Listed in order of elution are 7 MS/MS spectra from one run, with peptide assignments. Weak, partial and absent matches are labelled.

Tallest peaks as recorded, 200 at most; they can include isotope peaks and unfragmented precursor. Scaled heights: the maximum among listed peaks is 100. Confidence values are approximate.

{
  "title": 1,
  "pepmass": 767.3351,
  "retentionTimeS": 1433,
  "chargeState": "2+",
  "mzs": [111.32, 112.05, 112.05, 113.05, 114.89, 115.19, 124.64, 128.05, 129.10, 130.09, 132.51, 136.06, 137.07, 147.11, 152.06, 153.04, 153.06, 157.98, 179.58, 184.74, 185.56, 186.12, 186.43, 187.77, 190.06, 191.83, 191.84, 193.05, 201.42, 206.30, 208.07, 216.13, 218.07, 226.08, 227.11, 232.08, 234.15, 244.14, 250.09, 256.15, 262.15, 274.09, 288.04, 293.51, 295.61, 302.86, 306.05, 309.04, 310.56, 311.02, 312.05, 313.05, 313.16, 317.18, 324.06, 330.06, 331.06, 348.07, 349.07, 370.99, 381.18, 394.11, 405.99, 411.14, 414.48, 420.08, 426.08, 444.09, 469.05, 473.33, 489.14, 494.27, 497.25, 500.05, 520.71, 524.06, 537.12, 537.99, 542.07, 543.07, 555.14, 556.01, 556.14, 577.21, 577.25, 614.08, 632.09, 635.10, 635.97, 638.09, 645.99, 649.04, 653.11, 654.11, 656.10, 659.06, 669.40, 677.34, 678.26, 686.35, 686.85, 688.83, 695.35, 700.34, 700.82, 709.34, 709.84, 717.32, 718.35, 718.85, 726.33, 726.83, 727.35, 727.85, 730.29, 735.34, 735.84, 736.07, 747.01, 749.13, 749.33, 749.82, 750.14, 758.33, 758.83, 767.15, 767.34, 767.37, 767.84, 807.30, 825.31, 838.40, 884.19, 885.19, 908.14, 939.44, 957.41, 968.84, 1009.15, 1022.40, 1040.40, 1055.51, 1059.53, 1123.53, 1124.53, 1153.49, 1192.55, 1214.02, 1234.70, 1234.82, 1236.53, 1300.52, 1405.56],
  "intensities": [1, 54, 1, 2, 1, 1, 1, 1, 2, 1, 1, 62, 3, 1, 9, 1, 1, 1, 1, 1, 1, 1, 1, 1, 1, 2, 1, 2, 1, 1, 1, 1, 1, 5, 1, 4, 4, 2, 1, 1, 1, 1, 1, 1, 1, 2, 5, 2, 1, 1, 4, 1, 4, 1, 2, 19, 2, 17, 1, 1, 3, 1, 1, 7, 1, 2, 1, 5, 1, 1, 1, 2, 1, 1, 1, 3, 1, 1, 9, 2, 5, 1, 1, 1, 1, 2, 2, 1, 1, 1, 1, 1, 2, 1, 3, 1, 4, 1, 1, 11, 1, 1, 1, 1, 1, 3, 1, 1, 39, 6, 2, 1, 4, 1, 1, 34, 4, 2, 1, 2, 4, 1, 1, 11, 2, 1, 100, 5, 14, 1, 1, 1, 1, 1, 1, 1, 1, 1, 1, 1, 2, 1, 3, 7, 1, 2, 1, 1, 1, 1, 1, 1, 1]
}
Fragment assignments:
y1	147.11
y2	234.15
y3	381.18
y4	494.27
y7	838.40
y8	939.44
y10	1123.53
b2	244.14
b3	411.14
b7	825.31
b9	1040.40
b9^2	520.71
b10	1153.49
b10^2	577.25
b11	1300.52
y1-H2O	129.10
y1-NH3	130.09
y2-H2O	216.13
y3-CH4SO	317.18
y10-CH4SO	1059.53
y11-H3PO4	1192.55
b2-NH3	227.11
b3-H3PO4	313.16
b3-NH3	394.11
b5-H3PO4	497.25
b5-H2O	577.21
b6-H2O	678.26
b7-H2O	807.30
b9-H2O	1022.40
b10-H3PO4	1055.51
b11-CH4SO	1236.53
precursor-H3PO4^2	718.35
precursor-CH4SO^2	735.34
precursor-H2O^2	758.33
precursor^2	767.34
precursor-H3PO4^2+i	718.85
precursor-CH4SO^2+i	735.84
precursor-H2O^2+i	758.83
precursor^2+i	767.84
y10+i	1124.53
Candidates: {"SRS[Phospho]PSTESQLM[Oxidation]SK": 0.98}

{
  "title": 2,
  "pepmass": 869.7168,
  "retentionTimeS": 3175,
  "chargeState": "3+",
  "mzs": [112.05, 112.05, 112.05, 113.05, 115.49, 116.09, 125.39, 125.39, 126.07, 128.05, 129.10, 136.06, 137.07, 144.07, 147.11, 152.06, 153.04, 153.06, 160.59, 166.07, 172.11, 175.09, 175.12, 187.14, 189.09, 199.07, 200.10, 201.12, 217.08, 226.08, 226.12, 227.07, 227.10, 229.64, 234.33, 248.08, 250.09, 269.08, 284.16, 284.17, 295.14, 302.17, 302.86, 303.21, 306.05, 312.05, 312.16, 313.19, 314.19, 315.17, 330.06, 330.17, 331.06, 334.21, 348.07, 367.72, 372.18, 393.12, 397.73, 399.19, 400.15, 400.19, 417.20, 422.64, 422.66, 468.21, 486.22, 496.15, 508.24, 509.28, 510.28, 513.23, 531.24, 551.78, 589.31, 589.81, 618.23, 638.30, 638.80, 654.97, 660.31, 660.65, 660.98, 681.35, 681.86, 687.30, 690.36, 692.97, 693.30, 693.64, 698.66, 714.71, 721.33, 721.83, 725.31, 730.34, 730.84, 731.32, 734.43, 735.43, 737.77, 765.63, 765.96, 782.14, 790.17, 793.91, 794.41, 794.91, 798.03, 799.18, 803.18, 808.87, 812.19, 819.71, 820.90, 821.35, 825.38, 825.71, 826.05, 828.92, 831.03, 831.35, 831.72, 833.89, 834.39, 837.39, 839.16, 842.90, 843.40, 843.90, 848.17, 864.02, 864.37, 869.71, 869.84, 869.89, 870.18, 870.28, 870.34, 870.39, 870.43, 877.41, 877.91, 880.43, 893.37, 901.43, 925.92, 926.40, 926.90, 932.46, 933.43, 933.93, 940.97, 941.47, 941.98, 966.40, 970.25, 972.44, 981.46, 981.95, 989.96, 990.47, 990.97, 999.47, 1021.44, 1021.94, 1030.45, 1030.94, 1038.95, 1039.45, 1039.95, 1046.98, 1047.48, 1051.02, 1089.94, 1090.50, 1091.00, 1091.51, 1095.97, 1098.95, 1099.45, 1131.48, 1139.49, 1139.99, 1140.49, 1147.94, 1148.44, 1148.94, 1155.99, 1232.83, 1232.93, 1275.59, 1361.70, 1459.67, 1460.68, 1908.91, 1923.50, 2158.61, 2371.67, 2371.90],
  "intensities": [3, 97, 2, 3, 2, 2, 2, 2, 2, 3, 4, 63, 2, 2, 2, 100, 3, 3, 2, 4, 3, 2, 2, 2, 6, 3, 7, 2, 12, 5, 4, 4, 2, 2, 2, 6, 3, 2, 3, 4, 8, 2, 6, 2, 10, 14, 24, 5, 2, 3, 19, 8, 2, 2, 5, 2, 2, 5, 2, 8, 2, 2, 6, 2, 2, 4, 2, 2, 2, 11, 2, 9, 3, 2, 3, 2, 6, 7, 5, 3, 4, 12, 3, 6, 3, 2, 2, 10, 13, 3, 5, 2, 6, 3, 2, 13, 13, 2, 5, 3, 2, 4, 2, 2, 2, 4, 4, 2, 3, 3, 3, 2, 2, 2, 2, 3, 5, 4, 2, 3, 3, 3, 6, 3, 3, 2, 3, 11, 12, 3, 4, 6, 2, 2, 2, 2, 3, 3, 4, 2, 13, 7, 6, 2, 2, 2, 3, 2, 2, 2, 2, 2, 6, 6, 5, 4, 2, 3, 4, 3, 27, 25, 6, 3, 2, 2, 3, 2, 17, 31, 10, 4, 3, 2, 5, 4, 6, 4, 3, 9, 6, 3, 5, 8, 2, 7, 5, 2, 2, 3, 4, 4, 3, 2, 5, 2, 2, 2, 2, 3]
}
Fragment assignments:
y1	147.11
y2	284.17
y4	509.28
y6	734.43
y6^2	367.72
y7	901.43
y8^2	508.24
y10	1275.59
y10^2	638.30
y12	1459.67
y12^2	730.34
y14^2	842.90
y15^2	926.40
y17^2	1038.95
y18^2	1095.97
y19^2	1139.49
b2	217.08
b3	330.17
b4	417.20
b5	531.24
y1-H2O	129.10
y10-H3PO4^2	589.31
y12-H3PO4	1361.70
y12-H3PO4^2	681.35
y12-H2O^2	721.33
y14-H3PO4^2	793.91
y14-H2O^2	833.89
y15-H3PO4^2	877.41
y17-H3PO4^2	989.96
y18-H3PO4^2	1046.98
y19-H3PO4^2	1090.50
b2-H2O	199.07
b3-H2O	312.16
b4-H2O	399.19
b5-H2O	513.23
b8-H3PO4	825.38
b19-NH3^2	1089.94
a2	189.09
a3	302.17
precursor^3	869.71
int LSN	315.17
int PQS[Phospho]	393.12
int PQS[Phospho]PQ	618.23
b4-H2O+i	400.19
y4+i	510.28
y10-H3PO4^2+i	589.81
y10^2+i	638.80
y12-H3PO4^2+i	681.86
y12-H2O^2+i	721.83
y12^2+i	730.84
y6+i	735.43
y14-H3PO4^2+i	794.41
y14-H3PO4^2+2i	794.91
y14-H2O^2+i	834.39
y14^2+i	843.40
y14^2+2i	843.90
y15-H3PO4^2+i	877.91
y15^2+i	926.90
y17-H3PO4^2+i	990.47
y17-H3PO4^2+2i	990.97
y17^2+i	1039.45
y17^2+2i	1039.95
y18-H3PO4^2+i	1047.48
y19-H3PO4^2+i	1091.00
y19-H3PO4^2+2i	1091.51
y19^2+i	1139.99
y19^2+2i	1140.49
Candidates: {"DTLSNPQS[Phospho]PQPSPYNS[Phospho]PKPQHK": 0.99}

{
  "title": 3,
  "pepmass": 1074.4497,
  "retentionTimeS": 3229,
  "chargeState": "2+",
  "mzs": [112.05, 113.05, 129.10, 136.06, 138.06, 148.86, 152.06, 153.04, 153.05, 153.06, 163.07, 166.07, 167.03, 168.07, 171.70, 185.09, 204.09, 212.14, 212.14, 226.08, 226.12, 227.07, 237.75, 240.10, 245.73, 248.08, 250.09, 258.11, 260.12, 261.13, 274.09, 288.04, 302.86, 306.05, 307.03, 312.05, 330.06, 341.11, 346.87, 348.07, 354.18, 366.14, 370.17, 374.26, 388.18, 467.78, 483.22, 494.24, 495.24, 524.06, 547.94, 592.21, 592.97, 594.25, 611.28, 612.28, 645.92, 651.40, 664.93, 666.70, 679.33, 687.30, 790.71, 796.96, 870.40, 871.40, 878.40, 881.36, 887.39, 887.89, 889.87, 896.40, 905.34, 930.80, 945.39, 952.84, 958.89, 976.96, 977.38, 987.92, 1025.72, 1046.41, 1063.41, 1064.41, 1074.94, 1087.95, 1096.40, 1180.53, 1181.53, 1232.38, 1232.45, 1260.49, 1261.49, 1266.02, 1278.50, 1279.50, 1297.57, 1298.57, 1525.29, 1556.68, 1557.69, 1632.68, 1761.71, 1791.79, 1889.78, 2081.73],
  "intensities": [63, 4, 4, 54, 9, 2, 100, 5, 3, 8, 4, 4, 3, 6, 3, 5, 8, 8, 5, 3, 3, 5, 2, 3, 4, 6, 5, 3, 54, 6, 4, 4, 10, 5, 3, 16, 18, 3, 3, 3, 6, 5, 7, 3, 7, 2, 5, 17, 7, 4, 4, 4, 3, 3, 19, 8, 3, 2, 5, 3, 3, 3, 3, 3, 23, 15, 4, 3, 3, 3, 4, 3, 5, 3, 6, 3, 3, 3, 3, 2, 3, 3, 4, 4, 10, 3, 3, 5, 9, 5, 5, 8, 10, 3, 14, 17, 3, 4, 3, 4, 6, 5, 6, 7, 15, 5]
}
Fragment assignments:
y2	163.07
y3	260.12
y4	388.18
y8	870.40
y15	1556.68
b5	592.21
b8	905.34
b10	1063.41
b12	1278.50
y4-H2O	370.17
b5-H3PO4	494.24
b9-H3PO4	878.40
b10-H3PO4^2	483.22
b12-H3PO4	1180.53
b12-H2O	1260.49
int QPQ	354.18
int PQQEQ	611.28
y3+i	261.13
b5-H3PO4+i	495.24
int PQQEQ+i	612.28
y8+i	871.40
b10+i	1064.41
b12-H2O+i	1261.49
b12+i	1279.50
y15+i	1557.69
Candidates: {"S[Phospho]SHSLPSEASSQPQQEQPSG": 0.65, "SSHS[Phospho]LPSEASSQPQQEQPSG": 0.15, "SS[Phospho]HSLPSEASSQPQQEQPSG": 0.05}
The site of the modification is ambiguous.

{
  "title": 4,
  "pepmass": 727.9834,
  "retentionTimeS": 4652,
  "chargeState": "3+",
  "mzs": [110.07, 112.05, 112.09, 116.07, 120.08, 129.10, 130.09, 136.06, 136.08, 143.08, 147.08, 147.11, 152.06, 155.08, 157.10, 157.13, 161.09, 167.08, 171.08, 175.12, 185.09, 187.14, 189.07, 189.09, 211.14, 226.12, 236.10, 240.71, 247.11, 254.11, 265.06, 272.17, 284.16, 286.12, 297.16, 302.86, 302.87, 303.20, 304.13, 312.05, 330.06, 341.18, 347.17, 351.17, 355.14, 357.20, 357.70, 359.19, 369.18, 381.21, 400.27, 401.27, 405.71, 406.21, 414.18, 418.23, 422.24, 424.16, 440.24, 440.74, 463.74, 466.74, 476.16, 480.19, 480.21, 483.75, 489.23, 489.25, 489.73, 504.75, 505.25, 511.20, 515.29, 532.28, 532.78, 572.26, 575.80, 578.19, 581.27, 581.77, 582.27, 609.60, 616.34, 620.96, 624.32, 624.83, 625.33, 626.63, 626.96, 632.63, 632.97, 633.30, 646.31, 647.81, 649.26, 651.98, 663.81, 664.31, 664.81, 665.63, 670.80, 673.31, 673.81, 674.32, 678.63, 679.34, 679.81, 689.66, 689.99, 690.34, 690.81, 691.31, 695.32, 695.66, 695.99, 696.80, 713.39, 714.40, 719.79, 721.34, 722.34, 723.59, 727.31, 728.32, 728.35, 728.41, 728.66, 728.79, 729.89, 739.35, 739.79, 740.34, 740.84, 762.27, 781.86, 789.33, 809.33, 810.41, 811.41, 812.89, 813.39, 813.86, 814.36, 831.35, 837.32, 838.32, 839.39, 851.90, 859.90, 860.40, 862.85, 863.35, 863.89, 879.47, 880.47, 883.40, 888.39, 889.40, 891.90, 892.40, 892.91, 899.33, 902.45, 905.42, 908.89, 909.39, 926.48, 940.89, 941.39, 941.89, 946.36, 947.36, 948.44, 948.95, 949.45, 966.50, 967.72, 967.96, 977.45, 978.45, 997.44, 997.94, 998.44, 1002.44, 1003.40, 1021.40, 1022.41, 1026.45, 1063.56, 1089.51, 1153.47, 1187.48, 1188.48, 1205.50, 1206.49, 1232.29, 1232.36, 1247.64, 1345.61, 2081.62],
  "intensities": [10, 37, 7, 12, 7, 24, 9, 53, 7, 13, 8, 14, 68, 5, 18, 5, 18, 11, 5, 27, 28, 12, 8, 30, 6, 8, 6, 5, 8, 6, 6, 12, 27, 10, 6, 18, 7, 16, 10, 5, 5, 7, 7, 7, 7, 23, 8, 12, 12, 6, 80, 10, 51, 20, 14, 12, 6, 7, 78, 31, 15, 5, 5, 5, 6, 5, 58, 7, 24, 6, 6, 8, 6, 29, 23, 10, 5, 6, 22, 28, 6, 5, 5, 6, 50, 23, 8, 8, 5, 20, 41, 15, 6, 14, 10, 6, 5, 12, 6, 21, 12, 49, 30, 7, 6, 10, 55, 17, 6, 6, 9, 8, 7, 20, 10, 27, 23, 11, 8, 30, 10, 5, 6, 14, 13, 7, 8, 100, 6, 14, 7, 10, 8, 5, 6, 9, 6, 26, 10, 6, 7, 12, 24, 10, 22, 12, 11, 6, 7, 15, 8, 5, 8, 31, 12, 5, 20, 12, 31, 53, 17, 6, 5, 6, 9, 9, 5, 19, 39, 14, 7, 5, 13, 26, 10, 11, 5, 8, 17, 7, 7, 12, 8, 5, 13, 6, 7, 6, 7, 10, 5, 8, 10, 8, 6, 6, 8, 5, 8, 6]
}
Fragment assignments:
y1	175.12
y3	400.27
y4	515.29
y5	616.34
y6	713.39
y6^2	357.20
y8	977.45
y8^2	489.23
y10^2	581.27
y12	1345.61
y12^2	673.31
y18^2	997.44
b2	189.07
b3	286.12
b8	837.32
b10	1021.40
b12	1205.50
y8-H3PO4	879.47
y8-H3PO4^2	440.24
y9-H3PO4	966.50
y9-H3PO4^2	483.75
y10-H3PO4	1063.56
y10-H3PO4^2	532.28
y10-H2O^2	572.26
y11-H3PO4^2	575.80
y12-H3PO4	1247.64
y12-H3PO4^2	624.32
y12-H2O^2	664.31
y13-NH3^2	721.34
y15-H3PO4^2	812.89
y18-H3PO4^2	948.44
b4-H2O	355.14
b8-H3PO4	739.35
b10-H2O	1003.40
b12-H2O	1187.48
a8	809.33
precursor-H3PO4^3	695.32
int DPK	341.18
int PSPS	369.18
int PS[Phospho]PTD	578.19
int PSSS[Phospho]PI	649.26
immonium R-NH3	112.09
y6^2+i	357.70
y3+i	401.27
y8-H3PO4^2+i	440.74
y8^2+i	489.73
y10-H3PO4^2+i	532.78
y10^2+i	581.77
y10^2+2i	582.27
y12-H3PO4^2+i	624.83
y12-H3PO4^2+2i	625.33
y12-H2O^2+i	664.81
y12^2+i	673.81
y12^2+2i	674.32
y6+i	714.40
b8-H3PO4+i	740.34
y15-H3PO4^2+i	813.39
b8+i	838.32
y8-H3PO4+i	880.47
y18-H3PO4^2+i	948.95
y18-H3PO4^2+2i	949.45
y8+i	978.45
y18^2+i	997.94
y18^2+2i	998.44
b10+i	1022.41
b12-H2O+i	1188.48
b12+i	1206.49
Candidates: {"MGPSSS[Phospho]PIPSPSPS[Phospho]PTDPKR": 0.55, "MGPSS[Phospho]SPIPSPSPS[Phospho]PTDPKR": 0.20, "MGPS[Phospho]SSPIPSPSPS[Phospho]PTDPKR": 0.15}
The site of the modification is ambiguous.

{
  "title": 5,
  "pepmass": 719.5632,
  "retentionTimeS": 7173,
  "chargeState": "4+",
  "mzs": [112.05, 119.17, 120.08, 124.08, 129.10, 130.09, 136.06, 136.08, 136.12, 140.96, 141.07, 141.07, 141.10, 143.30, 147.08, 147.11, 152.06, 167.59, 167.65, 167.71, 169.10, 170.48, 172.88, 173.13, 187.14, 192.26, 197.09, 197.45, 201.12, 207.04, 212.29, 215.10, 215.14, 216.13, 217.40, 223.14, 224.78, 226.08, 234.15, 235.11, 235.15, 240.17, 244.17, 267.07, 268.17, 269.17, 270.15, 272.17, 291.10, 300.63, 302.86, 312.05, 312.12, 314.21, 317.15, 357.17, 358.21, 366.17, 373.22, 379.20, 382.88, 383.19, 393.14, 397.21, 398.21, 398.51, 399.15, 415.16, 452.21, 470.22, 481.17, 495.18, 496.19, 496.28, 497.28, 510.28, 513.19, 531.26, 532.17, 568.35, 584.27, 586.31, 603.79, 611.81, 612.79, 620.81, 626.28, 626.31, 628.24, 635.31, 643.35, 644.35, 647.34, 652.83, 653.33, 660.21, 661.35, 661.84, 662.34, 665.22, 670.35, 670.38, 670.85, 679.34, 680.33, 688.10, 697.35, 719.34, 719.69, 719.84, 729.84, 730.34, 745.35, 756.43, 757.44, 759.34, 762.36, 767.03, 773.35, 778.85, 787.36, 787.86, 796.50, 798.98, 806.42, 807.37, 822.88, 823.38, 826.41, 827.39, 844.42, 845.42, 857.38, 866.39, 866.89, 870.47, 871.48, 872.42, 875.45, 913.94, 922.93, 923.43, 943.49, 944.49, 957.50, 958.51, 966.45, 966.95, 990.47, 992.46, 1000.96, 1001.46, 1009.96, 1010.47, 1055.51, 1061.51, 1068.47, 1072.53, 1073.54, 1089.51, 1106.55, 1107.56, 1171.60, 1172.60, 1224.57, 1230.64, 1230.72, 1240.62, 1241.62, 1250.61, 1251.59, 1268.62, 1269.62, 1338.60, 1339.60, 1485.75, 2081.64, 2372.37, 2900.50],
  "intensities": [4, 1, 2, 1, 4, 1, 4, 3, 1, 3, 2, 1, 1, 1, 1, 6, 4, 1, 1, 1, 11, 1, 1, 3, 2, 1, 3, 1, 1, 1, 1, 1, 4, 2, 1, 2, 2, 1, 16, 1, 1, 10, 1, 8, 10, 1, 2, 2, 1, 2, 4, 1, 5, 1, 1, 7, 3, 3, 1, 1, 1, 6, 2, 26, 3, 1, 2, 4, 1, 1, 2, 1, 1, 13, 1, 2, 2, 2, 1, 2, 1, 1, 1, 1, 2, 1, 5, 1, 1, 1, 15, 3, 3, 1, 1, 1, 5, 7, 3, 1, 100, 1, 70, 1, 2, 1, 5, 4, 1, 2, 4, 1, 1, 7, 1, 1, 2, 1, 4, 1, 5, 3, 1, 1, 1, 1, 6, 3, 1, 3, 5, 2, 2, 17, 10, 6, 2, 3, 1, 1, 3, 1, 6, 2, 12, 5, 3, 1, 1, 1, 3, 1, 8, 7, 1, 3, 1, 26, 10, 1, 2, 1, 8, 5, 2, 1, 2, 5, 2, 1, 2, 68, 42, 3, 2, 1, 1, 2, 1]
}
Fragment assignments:
y2	272.17
y3	373.22
y4	510.28
y5	647.34
y6	762.36
y7	875.45
y8	990.47
y9	1061.51
y9^2	531.26
y10	1224.57
y10^2	612.79
y12^2	729.84
y13^2	787.36
y14^2	822.88
y15^2	866.39
y16^2	922.93
y17^2	966.45
y18^2	1009.96
b4	393.14
y10-H2O^2	603.79
y13-NH3^2	778.85
y15-H2O^2	857.38
y18-H2O^2	1000.96
b8-H3PO4	759.34
a2	147.08
immonium F	120.08
immonium Y	136.08
y12^2+i	730.34
y13^2+i	787.86
y14^2+i	823.38
y15^2+i	866.89
y16^2+i	923.43
y17^2+i	966.95
y18-H2O^2+i	1001.46
y18^2+i	1010.47
Candidates: {"SSM[Oxidation]ASS[Phospho]PISSISADSFYADIDHHTPR": 0.60, "SSM[Oxidation]AS[Phospho]SPISSISADSFYADIDHHTPR": 0.20}
The site of the modification is ambiguous.

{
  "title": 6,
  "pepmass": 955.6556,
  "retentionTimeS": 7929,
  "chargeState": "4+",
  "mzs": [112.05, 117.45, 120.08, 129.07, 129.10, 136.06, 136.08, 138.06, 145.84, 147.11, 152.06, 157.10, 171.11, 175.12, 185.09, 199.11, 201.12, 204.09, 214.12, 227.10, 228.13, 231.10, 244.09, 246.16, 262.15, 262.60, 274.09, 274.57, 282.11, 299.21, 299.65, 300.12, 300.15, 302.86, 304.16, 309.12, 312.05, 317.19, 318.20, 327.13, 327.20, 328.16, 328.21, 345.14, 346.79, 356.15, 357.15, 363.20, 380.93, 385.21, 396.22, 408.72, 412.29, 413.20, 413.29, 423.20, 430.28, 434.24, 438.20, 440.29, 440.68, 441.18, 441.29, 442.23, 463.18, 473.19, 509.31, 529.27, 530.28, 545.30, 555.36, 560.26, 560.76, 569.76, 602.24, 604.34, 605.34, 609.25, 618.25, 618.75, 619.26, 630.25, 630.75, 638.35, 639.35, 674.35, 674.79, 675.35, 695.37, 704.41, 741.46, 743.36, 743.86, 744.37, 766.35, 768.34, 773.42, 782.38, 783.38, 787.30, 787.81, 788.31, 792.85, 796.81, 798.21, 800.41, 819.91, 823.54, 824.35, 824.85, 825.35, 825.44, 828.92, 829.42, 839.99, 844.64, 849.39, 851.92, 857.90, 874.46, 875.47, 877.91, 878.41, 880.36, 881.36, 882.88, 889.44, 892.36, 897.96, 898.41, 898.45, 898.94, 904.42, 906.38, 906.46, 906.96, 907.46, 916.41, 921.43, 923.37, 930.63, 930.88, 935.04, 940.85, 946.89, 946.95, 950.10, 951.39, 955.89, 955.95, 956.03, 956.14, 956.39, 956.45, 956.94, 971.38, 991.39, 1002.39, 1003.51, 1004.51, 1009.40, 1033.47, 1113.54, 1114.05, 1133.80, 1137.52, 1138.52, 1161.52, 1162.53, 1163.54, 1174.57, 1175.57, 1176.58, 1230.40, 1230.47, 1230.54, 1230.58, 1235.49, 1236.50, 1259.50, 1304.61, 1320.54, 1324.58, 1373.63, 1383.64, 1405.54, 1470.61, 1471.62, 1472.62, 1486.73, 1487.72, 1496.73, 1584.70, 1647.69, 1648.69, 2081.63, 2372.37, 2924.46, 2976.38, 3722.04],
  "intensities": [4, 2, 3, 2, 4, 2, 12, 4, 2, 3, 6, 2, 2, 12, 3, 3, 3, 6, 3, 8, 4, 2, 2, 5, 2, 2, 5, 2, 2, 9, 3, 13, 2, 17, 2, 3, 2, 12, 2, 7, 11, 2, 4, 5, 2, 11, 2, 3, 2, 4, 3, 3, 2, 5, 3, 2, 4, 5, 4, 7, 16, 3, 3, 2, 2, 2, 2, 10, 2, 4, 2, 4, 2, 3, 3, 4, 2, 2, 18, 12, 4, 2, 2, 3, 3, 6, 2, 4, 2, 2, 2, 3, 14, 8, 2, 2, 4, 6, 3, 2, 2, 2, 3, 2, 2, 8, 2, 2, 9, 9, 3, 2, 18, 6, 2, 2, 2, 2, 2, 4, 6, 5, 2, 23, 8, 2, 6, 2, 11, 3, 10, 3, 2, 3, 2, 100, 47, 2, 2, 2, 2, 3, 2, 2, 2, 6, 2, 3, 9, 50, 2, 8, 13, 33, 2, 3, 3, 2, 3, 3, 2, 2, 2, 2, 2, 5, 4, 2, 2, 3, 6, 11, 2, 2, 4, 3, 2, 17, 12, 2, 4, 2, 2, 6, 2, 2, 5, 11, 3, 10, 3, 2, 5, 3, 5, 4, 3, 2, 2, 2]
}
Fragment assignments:
y1	175.12
y2	304.16
y4	529.27
y7	880.36
y7^2	440.68
y8	1009.40
y10	1235.49
y10^2	618.25
y11^2	674.79
y14	1647.69
y14^2	824.35
b3	345.14
b9	1002.39
b12	1259.50
y5-H3PO4^2	299.65
y7-H3PO4	782.38
y8-H2O	991.39
y10-H3PO4	1137.52
y10-H2O^2	609.25
b3-H2O	327.13
b9-H3PO4	904.42
b10-H3PO4	1033.47
b12-H3PO4	1161.52
b13-H3PO4	1324.58
b13-NH3	1405.54
int PSD-H2O	282.11
int PSD	300.12
int PEE	356.15
int PSDL	413.20
int YPSD	463.18
immonium Y	136.08
y5-H3PO4^2+i	300.15
int PEE+i	357.15
y7^2+i	441.18
y4+i	530.28
y10^2+i	618.75
y10^2+2i	619.26
y7-H3PO4+i	783.38
y14^2+i	824.85
y14^2+2i	825.35
y7+i	881.36
y10-H3PO4+i	1138.52
b12-H3PO4+i	1162.53
y10+i	1236.50
y14+i	1648.69
Candidates: {"ESQPS[Phospho]PPAQEAGYSTLAQSYPSDLPEEPSS[Phospho]PQER": 0.65, "ESQPSPPAQEAGYSTLAQS[Phospho]YPSDLPEEPSS[Phospho]PQER": 0.05, "ESQPSPPAQEAGYS[Phospho]TLAQSYPSDLPEEPSS[Phospho]PQER": 0.05}
The site of the modification is ambiguous.

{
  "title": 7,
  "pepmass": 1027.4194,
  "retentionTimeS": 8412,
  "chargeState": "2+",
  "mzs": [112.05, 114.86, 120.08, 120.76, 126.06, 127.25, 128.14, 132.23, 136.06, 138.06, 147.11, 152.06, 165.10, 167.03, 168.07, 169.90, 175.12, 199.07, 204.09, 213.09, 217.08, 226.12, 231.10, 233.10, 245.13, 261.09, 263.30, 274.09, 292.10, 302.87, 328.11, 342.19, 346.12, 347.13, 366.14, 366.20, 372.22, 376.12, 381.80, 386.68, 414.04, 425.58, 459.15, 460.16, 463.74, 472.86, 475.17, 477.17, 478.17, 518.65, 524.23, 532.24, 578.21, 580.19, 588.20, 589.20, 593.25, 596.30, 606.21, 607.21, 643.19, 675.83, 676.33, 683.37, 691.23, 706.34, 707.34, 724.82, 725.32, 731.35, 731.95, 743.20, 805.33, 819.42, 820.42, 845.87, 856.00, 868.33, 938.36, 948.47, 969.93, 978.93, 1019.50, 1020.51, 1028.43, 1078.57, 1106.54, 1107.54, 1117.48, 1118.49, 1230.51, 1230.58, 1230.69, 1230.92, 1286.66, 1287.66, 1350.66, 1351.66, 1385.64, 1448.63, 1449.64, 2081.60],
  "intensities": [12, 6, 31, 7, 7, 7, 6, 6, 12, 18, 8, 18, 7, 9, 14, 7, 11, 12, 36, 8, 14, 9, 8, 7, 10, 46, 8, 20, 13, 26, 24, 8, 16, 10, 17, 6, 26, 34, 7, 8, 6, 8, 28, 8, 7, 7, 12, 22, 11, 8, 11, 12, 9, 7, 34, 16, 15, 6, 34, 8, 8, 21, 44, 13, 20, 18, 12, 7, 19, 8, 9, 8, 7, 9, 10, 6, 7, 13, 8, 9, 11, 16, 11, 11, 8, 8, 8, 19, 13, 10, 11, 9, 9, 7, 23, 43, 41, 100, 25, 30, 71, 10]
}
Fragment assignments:
y1	175.12
y4	524.23
y5	691.23
y9	1117.48
y12	1448.63
y12^2	724.82
b2	261.09
b3	376.12
b4	477.17
b5	606.21
y5-H3PO4	593.25
y6-H3PO4	706.34
y7-H3PO4	819.42
y8-H3PO4	948.47
y9-H3PO4	1019.50
y10-H3PO4	1106.54
y12-H3PO4	1350.66
y12-H3PO4^2	675.83
b4-H2O	459.15
b5-H2O	588.20
a2	233.10
a5	578.21
int EDT-H2O	328.11
int EDT	346.12
int EDTE	475.17
int PFSAE	532.24
immonium F	120.08
b4-H2O+i	460.16
b4+i	478.17
b5-H2O+i	589.20
b5+i	607.21
y6-H3PO4+i	707.34
y7-H3PO4+i	820.42
y9-H3PO4+i	1020.51
y9+i	1118.49
Candidates: {"MEDTEPFSAELLS[Phospho]AMM[Oxidation]R": 0.50, "MEDTEPFSAELLS[Phospho]AM[Oxidation]MR": 0.50}
The site of the modification is ambiguous.

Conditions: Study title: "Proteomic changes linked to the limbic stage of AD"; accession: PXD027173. Taxon: Homo sapiens. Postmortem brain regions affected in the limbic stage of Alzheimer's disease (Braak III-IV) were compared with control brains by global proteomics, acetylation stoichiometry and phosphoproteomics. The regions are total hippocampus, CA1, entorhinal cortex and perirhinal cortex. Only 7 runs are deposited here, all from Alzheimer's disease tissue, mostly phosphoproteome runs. Conditions of this sample: material: brain tissue, entorhinal cortex; clinical group: Alzheimer's disease (Braak stage III-IV); extract: Fe(III)-IMAC phosphopeptide enrichment. Proteins were cut into peptides with trypsin. These are HCD spectra acquired on Q Exactive HF.